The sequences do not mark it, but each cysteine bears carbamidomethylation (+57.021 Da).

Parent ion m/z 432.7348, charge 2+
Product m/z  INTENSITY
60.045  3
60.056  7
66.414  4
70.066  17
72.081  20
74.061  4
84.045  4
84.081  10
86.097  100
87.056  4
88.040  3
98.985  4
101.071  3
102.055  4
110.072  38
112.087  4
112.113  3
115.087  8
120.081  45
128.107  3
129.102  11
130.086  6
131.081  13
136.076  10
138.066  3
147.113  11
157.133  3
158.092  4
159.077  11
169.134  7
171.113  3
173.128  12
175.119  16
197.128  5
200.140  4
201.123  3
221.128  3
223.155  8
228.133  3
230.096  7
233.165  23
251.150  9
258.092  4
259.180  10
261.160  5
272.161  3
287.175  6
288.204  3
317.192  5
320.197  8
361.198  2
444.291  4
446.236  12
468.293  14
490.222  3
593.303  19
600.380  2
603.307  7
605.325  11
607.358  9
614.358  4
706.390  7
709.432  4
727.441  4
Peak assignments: 86.10 = imm L/I, 120.08 = imm F, 593.30 = y5, 175.12 = y1, 131.08 = a2, 446.24 = y4, 159.08 = b2, 706.39 = y6, 317.19 = y3, 102.06 = imm E, 84.05 = imm E-H2O, 158.09 = y1-NH3, 112.09 = imm R-NH3, 60.05 = a1, 272.16 = b3
Hits:
* SALFEAAR (confidence 99%)
Molecular formula: C38H61N11O12 | Calculated monoisotopic mass: 863.4501 Da | Precursor mass error: +5.7 ppm | Intensity explained: 41% | Cleavages seen: 5 of 7 | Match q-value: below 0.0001 | Source protein: Huntingtin (HTT, P42858) | Residues: 2162-2169 | Taxon: Homo sapiens | Measured neutral mass: 863.455 Da

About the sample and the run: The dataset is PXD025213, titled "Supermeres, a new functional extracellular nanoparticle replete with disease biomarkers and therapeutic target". Sample origin: Homo sapiens. Digestion: trypsin. Data were collected with HCD fragmentation on Q Exactive Plus.